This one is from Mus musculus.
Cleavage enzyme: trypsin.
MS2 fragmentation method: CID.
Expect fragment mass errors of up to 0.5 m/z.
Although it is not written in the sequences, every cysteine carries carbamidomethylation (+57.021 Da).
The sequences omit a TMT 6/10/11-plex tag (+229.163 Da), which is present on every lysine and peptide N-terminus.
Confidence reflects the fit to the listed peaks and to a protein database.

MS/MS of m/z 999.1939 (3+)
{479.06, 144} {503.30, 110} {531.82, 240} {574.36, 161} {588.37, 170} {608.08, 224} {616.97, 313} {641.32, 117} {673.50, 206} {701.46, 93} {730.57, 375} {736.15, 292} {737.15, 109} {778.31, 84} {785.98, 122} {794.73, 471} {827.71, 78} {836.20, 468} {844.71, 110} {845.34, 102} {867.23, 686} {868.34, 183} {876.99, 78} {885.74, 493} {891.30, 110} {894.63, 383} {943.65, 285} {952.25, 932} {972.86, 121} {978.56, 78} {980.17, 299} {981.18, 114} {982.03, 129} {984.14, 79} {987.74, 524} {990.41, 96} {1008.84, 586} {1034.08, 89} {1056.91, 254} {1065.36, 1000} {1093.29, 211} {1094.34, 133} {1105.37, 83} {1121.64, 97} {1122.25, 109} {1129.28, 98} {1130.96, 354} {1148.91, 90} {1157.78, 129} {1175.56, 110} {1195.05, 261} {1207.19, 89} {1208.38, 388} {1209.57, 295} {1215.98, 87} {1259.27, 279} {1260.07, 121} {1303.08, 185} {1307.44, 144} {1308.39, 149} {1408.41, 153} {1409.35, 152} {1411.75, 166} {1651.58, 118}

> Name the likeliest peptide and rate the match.
#1 LIGQHLNGLGLNQTVDLLMQESGCR: 99%

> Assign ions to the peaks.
{"479.06": "y4+", "608.08": "y5+", "736.15": "y6+", "867.23": "y7+", "980.17": "y8+", "1093.29": "y9+", "1208.38": "y10+", "1307.44": "y11+", "1408.41": "y12+", "641.32": "b4+", "778.31": "b5+", "891.30": "b6+", "503.30": "b7++", "531.82": "b8++", "1175.56": "b9+", "588.37": "b9++", "616.97": "b10++", "673.50": "b11++", "730.57": "b12++", "794.73": "b13++", "844.71": "b14++", "894.63": "b15++", "952.25": "b16++", "1008.84": "b17++", "1065.36": "b18++", "1130.96": "b19++", "1195.05": "b20++", "1259.27": "b21++", "1303.08": "b22++", "1121.64": "b19-H2O++", "737.15": "y6+ M+1", "868.34": "y7+ M+1", "981.18": "y8+ M+1", "1094.34": "y9+ M+1", "1209.57": "y10+ M+1", "1409.35": "y12+ M+1"}

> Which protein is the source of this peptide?
WD repeat-containing protein 26 (Wdr26, Q8C6G8), residues 110 to 134.

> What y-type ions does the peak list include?
y4, y5, y6, y7, y8, y9, y10, y11 and y12.

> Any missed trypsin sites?
None were missed.